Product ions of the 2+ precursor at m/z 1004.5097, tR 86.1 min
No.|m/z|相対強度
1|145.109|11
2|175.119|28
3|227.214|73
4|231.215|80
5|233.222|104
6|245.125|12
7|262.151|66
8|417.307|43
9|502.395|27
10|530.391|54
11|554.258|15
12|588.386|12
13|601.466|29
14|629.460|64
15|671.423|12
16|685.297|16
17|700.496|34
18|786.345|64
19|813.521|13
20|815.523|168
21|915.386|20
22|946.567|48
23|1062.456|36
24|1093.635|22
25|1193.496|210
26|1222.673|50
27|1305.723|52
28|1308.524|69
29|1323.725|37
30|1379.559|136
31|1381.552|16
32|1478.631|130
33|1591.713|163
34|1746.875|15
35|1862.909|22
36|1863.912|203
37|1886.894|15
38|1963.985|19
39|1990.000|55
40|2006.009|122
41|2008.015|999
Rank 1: (itraq4)-K(itraq4)LVADMFETMYESR (near certain, 99%)
Molecular formula: C83[13C]6H142N20[15N]2O26S2
Theoretical neutral mass: 2007.0049 Da
Matched intensity: 78%
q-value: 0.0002
Organism: Neisseria gonorrhoeae
Neutral mass: 2007.005 Da
Ion assignments: 145.109 is cleaved tag | 175.119 is y1 | 245.125 is y2-NH3 | 262.151 is y2 | 417.307 is b1 | 502.395 is a2 | 530.391 is b2 | 554.258 is y4 | 601.466 is a3 | 629.460 is b3 | 685.297 is y5 | 700.496 is b4 | 786.345 is y6 | 815.523 is b5 | 915.386 is y7 | 946.567 is b6 | 1062.456 is y8 | 1093.635 is b7 | 1193.496 is y9 | 1222.673 is b8 | 1305.723 is b9-H2O | 1308.524 is y10 | 1323.725 is b9 | 1379.559 is y11 | 1478.631 is y12 | 1591.713 is y13 | 1746.875 is b12 | 2008.015 is p

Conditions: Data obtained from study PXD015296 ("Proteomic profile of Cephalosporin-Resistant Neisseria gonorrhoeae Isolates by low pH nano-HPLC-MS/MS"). Sampled organism(s): Neisseria gonorrhoeae. The study compares the whole-cell proteomes of three extended-spectrum cephalosporin-resistant Neisseria gonorrhoeae clinical isolates with the susceptible reference strain ATCC 49226 to explore resistance mechanisms. All four strains were labelled with iTRAQ 4plex, mixed, and fractionated by high-pH reversed-phase chromatography before low-pH nano-LC-MS/MS. Digested with trypsin. Source instrument: Q Exactive.